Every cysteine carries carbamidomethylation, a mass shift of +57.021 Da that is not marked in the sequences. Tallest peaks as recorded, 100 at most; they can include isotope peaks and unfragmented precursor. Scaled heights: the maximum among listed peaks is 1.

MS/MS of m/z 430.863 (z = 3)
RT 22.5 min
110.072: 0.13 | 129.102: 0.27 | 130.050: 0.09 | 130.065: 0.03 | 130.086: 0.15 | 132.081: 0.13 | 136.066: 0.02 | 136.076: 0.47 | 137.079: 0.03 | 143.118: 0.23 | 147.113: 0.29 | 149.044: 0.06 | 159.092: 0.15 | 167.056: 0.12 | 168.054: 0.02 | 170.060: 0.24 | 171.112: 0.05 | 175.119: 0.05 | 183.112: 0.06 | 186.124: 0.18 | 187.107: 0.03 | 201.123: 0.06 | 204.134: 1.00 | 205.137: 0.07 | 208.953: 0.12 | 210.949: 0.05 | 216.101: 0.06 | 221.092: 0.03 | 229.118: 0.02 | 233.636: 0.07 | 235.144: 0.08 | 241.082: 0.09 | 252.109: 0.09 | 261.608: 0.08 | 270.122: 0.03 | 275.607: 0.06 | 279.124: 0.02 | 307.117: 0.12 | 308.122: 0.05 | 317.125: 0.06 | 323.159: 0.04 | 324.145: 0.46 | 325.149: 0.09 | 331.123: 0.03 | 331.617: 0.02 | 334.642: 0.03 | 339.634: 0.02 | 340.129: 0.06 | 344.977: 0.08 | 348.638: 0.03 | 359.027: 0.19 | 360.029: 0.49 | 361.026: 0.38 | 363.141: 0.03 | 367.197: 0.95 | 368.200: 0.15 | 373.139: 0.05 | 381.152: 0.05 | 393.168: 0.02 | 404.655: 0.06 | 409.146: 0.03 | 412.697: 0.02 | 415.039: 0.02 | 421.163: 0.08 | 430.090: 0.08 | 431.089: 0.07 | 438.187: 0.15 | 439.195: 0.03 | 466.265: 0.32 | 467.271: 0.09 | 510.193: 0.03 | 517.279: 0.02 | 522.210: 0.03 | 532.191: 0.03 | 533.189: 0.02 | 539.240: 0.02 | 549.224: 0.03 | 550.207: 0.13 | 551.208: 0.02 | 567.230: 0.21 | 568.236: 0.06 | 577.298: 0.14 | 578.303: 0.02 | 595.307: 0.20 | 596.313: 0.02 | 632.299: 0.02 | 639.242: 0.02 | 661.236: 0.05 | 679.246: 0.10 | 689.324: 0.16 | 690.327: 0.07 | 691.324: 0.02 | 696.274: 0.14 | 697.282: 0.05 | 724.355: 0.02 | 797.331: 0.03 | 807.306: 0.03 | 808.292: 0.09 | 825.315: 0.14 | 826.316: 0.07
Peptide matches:
* WHNEEEVYGK	0.99
Modified residues: none; Elemental formula: C58H79N15O19; Bonds covered: 8 of 9; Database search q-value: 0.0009; Residues the ladder does not order: W1-H2
Ions assigned:
imm. H: 110.07
y1-H2O: 129.10
y1-NH3: 130.09
imm. Y: 136.08
imm. Y+i: 137.08
y1: 147.11
imm. W: 159.09
y2-H2O: 186.12
y2-NH3: 187.11
int. EV-CO: 201.12
y2: 204.13
y2+i: 205.14
int. YG: 221.09
int. EV: 229.12
y4^2: 233.64
int. HN: 252.11
b4-NH3^2: 275.61
b2: 324.15
b2+i: 325.15
b5-H2O^2: 339.63
b5-NH3^2: 340.13
b5^2: 348.64
int. HNE-H2O: 363.14
y3: 367.20
y3+i: 368.20
int. HNE: 381.15
b3-NH3: 421.16
b3: 438.19
b3+i: 439.20
y4: 466.27
y4+i: 467.27
int. HNEE: 510.19
a4: 539.24
b4-H2O: 549.22
b4-NH3: 550.21
b4-NH3+i: 551.21
b4: 567.23
b4+i: 568.24
y5-H2O: 577.30
y5-H2O+i: 578.30
y5: 595.31
y5+i: 596.31
b5-NH3: 679.25
b5: 696.27
b5+i: 697.28
y6: 724.36
b6-H2O: 807.31
b6-NH3: 808.29
b6: 825.32
b6+i: 826.32

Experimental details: Conditions of this sample: organism: Medusavirus; material: purified virus particles; extract: whole virion proteins, tryptic digest; genome: AP018495. Peptides were produced with trypsin as the protease. Instrument: Q Exactive Plus.